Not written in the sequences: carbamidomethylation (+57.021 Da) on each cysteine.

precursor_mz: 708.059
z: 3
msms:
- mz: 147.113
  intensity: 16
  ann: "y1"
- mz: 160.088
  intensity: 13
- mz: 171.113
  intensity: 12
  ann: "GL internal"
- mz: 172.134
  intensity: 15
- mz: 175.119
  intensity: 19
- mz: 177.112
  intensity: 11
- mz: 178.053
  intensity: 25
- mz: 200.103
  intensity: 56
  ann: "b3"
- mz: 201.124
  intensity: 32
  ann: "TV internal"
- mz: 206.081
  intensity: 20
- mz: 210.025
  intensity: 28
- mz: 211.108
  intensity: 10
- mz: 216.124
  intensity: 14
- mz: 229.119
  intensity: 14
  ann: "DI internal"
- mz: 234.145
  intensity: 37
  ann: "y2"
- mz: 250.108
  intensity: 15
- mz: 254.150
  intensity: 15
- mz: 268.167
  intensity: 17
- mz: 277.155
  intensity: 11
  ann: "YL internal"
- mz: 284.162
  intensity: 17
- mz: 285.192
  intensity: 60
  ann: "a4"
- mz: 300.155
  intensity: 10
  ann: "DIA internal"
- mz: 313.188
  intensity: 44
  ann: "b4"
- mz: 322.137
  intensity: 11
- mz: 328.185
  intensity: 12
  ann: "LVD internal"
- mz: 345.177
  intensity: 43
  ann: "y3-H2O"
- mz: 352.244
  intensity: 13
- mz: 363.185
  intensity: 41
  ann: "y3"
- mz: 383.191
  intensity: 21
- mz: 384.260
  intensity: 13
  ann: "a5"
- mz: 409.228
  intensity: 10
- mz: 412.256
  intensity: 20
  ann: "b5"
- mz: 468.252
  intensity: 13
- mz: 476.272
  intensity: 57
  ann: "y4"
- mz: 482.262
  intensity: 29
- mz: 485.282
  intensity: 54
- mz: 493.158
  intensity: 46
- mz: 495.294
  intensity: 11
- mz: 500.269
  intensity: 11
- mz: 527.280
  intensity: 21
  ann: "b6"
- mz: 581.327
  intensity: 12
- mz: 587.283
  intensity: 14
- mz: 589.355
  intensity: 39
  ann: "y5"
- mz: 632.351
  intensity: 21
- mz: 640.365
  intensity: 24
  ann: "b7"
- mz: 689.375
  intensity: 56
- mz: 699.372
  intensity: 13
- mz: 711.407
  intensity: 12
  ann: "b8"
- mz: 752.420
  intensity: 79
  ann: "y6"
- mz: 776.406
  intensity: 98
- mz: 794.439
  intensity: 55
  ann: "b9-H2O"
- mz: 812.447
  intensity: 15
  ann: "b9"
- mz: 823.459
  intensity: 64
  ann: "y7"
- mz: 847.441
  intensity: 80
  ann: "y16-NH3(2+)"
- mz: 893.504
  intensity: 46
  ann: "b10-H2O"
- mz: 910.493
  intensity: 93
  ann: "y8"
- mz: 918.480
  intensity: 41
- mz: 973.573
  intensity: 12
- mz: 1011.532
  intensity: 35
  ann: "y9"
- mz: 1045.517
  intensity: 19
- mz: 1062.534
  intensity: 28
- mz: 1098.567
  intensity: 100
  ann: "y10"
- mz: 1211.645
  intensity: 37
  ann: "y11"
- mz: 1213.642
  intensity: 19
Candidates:
  AAGLVDIATVLSTSAYLIESK: 0.99
Formula: C95H160N22O32
Calculated monoisotopic mass: 2121.1569 Da
Matched intensity: 60%
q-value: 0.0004
From protein: ATP phosphoribosyltransferase (HIS1, P00498)
Protein positions: 180-200
Species: Saccharomyces cerevisiae
Stretches of unproven order: A1-G3

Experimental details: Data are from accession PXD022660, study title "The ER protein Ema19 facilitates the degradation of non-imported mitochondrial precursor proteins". The study's record names Chlamydomonas reinhardtii and Saccharomyces cerevisiae. Experimental condition: material: cell lysate; medium: full medium with 2% glucose; extract: GFP-Trap co-immunoprecipitation, on-bead tryptic digest. Proteolysis was carried out with trypsin. The mass spectrometer used for acquisition was Q Exactive HF. Note that fragments of known charge are reported as if singly charged.